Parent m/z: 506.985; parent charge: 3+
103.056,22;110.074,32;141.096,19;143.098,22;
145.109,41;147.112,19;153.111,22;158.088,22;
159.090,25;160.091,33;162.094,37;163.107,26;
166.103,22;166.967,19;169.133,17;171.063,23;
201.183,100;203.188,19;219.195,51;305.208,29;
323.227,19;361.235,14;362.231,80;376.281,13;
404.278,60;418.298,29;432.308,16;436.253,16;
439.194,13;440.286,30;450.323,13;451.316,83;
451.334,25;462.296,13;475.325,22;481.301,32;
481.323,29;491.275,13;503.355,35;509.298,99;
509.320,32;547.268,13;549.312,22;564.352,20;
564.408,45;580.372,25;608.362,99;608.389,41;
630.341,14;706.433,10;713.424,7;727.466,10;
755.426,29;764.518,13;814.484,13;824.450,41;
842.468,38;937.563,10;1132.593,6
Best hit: [+304.2054]-GFVFSLIK[+304.2054] - 99%
Modified residues: an iTRAQ 8-plex tag on the N-terminus and an iTRAQ 8-plex tag on K8
Molecular formula: C60[13C]14H119N15[15N]2O16
Monoisotopic mass: 1517.9431 Da
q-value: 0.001
From protein: Dedicator of cytokinesis protein 7 (Dock7, Q8R1A4)
Location: 1087-1094
What each peak is: 509.298 b2 | 608.362 b3 | 451.316 y1 | 362.231 b1 | 564.408 y2 | 824.450 b5-H2O | 842.468 b5 | 481.301 a2 | 755.426 b4 | 305.208 intact tag | 580.372 a3 | 764.518 y4 | 937.563 b6-H2O

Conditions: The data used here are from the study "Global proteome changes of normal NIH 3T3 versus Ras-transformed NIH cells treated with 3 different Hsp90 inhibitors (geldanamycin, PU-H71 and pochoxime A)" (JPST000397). The analysed material came from Mus musculus. The sample: material: cultured fibroblast cells; time: 24 h treatment; medium: DMEM with 10% fetal bovine serum; mixed in run: normal NIH-3T3 and Ras-transformed NIH-3T3 cells treated with vehicle (DMSO), geldanamycin, PU-H71 or pochoxime A. The peptides come from proteins digested with trypsin. Instrument: TripleTOF 5600.